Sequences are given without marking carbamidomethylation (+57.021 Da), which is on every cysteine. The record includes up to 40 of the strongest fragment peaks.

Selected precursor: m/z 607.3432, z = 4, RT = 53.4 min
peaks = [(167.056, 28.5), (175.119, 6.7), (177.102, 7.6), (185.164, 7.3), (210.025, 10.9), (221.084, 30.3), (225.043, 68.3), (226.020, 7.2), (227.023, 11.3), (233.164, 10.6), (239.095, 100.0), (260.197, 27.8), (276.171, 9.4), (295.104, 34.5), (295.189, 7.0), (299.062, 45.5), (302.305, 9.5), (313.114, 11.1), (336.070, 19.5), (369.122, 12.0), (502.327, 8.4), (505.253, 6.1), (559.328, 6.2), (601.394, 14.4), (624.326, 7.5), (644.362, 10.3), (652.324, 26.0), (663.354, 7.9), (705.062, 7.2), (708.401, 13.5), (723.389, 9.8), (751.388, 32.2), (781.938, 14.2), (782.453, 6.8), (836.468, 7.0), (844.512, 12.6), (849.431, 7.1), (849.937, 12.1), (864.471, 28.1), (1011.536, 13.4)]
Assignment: SRGFGFVLFKDAASVDKVLELK, 99%
Modified residues: none
Formula: C113H180N28O31
Calculated monoisotopic mass: 2425.3369 Da
Error: +2.8 ppm
Explained intensity: 36%
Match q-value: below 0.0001
Source protein: Heterogeneous nuclear ribonucleoprotein D-like (HNRNPDL, O14979)
Residues the ladder does not order: S1-G5, D11-A12, A13-V15, L19-E20, L21-K22
Annotated peaks:
- 260.197: y2
- 502.327: y4
- 505.253: b5
- 559.328: y15+++
- 601.394: y5
- 624.326: a6
- 644.362: y12++
- 652.324: b6
- 663.354: b12++
- 708.401: y13++
- 723.389: a7
- 751.388: b7
- 781.938: y14++
- 844.512: y7
- 849.431: b16++
- 849.937: b16++ M+1
- 864.471: b8
- 1011.536: b9

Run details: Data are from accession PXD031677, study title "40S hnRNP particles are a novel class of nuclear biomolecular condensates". Sample species: Homo sapiens. The digest was prepared with trypsin.